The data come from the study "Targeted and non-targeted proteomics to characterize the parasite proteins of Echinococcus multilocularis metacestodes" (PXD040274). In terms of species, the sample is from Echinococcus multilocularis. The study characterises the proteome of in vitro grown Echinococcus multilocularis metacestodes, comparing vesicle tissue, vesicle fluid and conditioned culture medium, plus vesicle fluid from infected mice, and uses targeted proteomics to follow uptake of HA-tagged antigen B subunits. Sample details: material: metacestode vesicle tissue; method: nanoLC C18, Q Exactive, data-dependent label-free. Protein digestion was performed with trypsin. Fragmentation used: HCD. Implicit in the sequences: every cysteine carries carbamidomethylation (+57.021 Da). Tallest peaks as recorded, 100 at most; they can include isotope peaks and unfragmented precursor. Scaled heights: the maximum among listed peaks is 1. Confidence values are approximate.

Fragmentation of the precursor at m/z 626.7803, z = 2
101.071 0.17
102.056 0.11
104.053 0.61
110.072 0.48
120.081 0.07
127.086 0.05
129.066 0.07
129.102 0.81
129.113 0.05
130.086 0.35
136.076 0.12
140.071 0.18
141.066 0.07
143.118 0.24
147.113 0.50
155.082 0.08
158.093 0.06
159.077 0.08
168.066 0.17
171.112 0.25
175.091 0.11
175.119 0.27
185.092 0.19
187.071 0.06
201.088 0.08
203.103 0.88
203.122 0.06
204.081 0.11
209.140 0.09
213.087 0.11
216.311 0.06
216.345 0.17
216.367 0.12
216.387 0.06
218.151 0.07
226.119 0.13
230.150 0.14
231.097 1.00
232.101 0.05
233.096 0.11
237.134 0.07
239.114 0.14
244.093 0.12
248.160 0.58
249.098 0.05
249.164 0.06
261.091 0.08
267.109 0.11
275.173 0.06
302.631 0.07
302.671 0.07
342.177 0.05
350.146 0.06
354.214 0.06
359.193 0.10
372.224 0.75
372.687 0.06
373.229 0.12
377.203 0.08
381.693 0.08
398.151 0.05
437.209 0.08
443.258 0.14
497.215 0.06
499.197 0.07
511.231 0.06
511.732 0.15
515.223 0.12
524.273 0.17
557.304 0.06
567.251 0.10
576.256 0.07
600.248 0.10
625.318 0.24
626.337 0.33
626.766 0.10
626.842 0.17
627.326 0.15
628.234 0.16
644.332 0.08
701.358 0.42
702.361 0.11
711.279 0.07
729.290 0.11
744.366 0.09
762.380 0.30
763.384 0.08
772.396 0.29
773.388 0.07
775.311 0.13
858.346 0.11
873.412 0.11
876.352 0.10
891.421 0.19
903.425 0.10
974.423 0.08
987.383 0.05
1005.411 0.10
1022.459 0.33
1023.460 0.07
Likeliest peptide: TEMEHTFETK
Match confidence: high, 99%
Mods: none
Formula: C53H81N13O20S
Theoretical neutral mass: 1251.5442 Da
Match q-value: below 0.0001
Protein: Lamin dm0 (EmuJ_000973500, A0A068YB74)
Location: 281-290
Neutral mass: 1251.546 Da
Order not shown by the fragments: H5-T6
Peaks accounted for: 102.056: imm E; 104.053: imm M; 110.072: imm H; 120.081: imm F; 129.102: y1-H2O; 130.086: y1-NH3; 147.113: y1; 203.103: a2; 213.087: b2-H2O; 230.150: y2-H2O; 231.097: b2; 232.101: b2 isotope; 233.096: int. EM-CO; 239.114: int. HT; 248.160: y2; 249.098: int. EH-H2O; 249.164: y2 isotope; 261.091: int. EM; 267.109: int. EH; 359.193: y3-H2O; 372.687: y6-H2O++; 377.203: y3; 381.693: y6++; 398.151: int. MEH; 437.209: y7-H2O++; 499.197: int. MEHT; 511.732: y8++; 515.223: int. EHTF; 524.273: y4; 567.251: y9-H2O++; 576.256: y9++; 711.279: b6-H2O; 729.290: b6; 744.366: y6-H2O; 762.380: y6; 763.384: y6 isotope; 858.346: b7-H2O; 873.412: y7-H2O; 876.352: b7; 891.421: y7; 987.383: b8-H2O; 1022.459: y8; 1023.460: y8 isotope